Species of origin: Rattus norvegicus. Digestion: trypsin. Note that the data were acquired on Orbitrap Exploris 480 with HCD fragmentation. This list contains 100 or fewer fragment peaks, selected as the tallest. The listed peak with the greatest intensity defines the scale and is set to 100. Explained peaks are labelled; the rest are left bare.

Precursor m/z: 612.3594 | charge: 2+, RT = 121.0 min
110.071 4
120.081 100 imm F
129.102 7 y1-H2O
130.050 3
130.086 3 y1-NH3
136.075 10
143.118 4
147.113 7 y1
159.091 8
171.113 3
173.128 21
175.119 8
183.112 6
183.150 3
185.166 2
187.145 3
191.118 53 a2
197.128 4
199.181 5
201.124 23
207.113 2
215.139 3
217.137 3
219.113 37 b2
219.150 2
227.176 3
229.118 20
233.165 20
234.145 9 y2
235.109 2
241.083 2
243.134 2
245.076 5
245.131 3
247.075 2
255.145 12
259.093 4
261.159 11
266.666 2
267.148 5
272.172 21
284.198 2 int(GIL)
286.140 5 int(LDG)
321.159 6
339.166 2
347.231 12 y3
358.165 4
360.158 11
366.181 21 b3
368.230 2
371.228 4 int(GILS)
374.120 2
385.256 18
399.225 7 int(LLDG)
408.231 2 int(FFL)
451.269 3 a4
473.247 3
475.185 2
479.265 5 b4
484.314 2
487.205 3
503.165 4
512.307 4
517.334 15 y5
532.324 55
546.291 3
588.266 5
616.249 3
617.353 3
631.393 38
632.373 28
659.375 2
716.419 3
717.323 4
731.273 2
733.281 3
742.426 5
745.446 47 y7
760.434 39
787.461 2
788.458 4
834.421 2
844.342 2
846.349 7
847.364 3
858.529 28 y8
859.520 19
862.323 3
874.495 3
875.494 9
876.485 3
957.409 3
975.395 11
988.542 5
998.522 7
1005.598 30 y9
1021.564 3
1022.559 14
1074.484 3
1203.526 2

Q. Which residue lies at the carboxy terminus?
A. The residue is lysine (K).

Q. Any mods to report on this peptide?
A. No, none to report.

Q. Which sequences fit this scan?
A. AFFLLDGILSK
Posterior probability: 99%
Runners-up: none

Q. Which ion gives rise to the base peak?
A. That's imm F at m/z 120.081, in other words the immonium ion of phenylalanine.